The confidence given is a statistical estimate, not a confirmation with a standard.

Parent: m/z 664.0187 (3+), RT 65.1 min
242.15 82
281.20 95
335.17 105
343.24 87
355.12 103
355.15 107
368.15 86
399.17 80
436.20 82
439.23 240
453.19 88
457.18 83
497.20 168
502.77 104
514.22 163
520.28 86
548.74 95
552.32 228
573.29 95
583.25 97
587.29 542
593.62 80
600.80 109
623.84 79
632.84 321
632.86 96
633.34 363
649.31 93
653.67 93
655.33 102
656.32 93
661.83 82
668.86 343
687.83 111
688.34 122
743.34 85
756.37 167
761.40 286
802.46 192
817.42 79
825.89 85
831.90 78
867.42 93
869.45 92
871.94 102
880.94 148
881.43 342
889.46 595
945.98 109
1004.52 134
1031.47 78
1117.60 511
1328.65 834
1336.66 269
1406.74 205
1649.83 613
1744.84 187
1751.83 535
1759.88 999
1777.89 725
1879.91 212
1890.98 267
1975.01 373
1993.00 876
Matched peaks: y3 at 439.23, y4 at 552.32, y10-H2O++ at 623.84, y10++ at 632.84, y10++ iso1 at 633.34, b6 at 655.33, y6 at 802.46, y15-NH3++ at 880.94, y15++ at 889.46, y16++ at 945.98, y8 at 1004.52, y9 at 1117.60, y12 at 1406.74, y14 at 1649.83, y15-H2O at 1759.88, y15 at 1777.89, y16 at 1890.98
Top candidate: VIQENAAFLDSHIIYTR [0.99]
Elemental formula: C90H140N24O27 | Intensity explained: 41% | Bonds covered: 11 of 16 | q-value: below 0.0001
Looks chimeric with: IKTFESSLMSLSHDELR (3+), giving b3 at 343.24, y6 at 756.37, y7 at 869.45, y15 at 1751.83

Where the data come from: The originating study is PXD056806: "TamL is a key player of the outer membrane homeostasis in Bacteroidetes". Organism of origin: Flavobacterium johnsoniae. Outer membrane or OMV proteins digested by FASP with trypsin; nanoLC (C18 Aurora 25 cm, 60 min gradient) on timsTOF Pro with DDA-PASEF. Recorded for this sample: medium: CYE medium. Enzymatic digestion was performed using trypsin. Acquisition was done on timsTOF Pro.